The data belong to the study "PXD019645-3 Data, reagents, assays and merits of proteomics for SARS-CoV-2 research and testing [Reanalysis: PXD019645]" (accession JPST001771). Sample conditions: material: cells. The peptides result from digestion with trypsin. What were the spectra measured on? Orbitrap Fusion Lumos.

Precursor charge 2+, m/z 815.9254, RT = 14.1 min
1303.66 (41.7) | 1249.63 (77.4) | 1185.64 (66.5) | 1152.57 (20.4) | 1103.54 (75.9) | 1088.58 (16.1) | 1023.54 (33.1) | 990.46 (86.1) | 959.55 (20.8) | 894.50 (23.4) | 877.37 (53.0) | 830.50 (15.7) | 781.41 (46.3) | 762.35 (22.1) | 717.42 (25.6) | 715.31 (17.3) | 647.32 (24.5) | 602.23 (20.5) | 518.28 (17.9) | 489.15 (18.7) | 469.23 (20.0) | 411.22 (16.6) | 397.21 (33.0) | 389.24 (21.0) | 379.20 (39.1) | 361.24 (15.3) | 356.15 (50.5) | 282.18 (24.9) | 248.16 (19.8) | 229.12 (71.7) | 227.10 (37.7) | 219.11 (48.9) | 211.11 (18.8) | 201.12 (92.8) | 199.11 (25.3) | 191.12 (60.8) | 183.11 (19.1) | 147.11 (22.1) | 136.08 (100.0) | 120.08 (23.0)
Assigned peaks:
ion	m/z
a2	201.12
y8	990.46
y9	1103.54
b2	229.12
y7	877.37
y11	1303.66
b4-18	397.21
y5	647.32
y6	762.35
y1	147.11
y3	389.24
b2-18	211.11
int. DDEE	489.15
y4	518.28
Possible identities:
1. EVVSLLLDDEELEK 99%
Modifications: none
Formula: C71H119N15O28
Theoretical neutral mass: 1629.8349 Da
Explained intensity: 40%
Backbone bonds with an ion: 10 of 13
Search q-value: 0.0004